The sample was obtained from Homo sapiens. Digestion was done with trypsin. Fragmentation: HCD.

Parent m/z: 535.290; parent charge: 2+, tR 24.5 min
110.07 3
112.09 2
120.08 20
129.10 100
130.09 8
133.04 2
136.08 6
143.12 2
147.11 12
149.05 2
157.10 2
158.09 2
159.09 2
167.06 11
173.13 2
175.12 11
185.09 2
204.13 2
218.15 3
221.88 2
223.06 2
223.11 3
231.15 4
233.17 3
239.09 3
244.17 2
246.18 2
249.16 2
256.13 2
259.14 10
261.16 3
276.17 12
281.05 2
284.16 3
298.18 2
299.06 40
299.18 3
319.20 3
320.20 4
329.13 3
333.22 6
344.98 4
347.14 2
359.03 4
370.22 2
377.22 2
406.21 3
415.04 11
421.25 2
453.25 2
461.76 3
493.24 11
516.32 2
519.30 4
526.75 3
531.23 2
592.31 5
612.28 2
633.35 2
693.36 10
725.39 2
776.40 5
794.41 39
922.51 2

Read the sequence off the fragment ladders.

From precursor m/z 535.290 and charge 2+, the neutral mass comes to 1068.565 Da.

y series, C-terminal end first, starting from the mass of water plus a proton (19.018):
y1 147.11: +128.09 = K
y2 246.18: +99.07 = V
y3 333.22: +87.04 = S
y4 493.24: +160.02 = C(+57.02)
y5 592.31: +99.07 = V
y6 693.36: +101.05 = T
y7 794.41: +101.05 = T
y8 922.51: +128.10 = K
The gap from the last y ion to the whole peptide (MH+) is 147.06, which corresponds to F

Reading from the N-terminal end, the b series starts at a proton (1.007):
b2 276.17: +275.16 = a gap consistent with F + K
b3 377.22: +101.05 = T

Assigned peptide FKTTVC[Carbamidomethyl]SVK, theoretical mass 1068.564 Da.

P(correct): 99%
Peak identities: 147.11: y(1), 246.18: y(2), 333.22: y(3), 493.24: y(4), 592.31: y(5), 693.36: y(6), 794.41: y(7), 922.51: y(8), 461.76: y(8)²⁺, 276.17: b(2), 377.22: b(3), 129.10: y(1)-H2O, 130.09: y(1)-NH3, 776.40: y(7)-H2O, 453.25: y(8)-NH3²⁺, 259.14: b(2)-NH3, 329.13: int(VC[Carbamidomethyl]S-H2O), 347.14: int(VC[Carbamidomethyl]S), 120.08: imm. F, 133.04: imm. C(cam)